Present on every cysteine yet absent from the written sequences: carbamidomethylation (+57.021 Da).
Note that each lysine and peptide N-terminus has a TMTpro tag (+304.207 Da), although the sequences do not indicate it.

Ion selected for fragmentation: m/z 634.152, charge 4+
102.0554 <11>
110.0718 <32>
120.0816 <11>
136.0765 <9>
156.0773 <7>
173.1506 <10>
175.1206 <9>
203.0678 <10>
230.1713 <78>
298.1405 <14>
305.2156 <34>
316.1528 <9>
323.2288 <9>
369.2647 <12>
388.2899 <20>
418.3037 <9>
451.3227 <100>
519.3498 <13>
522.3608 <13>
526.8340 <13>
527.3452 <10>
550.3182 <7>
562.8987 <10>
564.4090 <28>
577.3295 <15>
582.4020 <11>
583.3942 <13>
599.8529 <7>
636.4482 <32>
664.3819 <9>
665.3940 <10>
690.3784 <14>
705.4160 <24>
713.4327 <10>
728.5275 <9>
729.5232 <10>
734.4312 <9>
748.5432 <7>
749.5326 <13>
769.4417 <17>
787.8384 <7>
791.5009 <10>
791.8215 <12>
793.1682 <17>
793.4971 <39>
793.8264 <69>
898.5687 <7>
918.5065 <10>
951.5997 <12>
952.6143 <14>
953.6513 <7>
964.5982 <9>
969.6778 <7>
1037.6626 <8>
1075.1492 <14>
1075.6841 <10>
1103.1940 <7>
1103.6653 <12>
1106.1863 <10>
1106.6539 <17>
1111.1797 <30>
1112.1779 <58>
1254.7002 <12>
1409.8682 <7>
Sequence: KVSEIEDQLKK
Match probability: 98%
Next best: none
PTMs: only the fixed ones; Molecular formula: C89[13C]28H201N19[15N]8O32; Calculated mass: 2532.5633 Da; Cleavages seen: 5 of 10; Protein: Golgb1 protein (Golgb1, B2RWW2); Species: Mus musculus; Order taken from the database: V2-E4, I5-D7, L9-K10
Assignments: 451.3227 -> y1; 305.2156 -> tag ion; 705.4160 -> b7^2; 769.4417 -> b8^2; 526.8340 -> b4^2; 369.2647 -> b1^2; 102.0554 -> imm E

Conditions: The origin of the sample is Mus musculus. Experimental condition: material: medial prefrontal cortex. Enzymatic digestion was performed using trypsin. The instrument in this experiment was Orbitrap Fusion Lumos.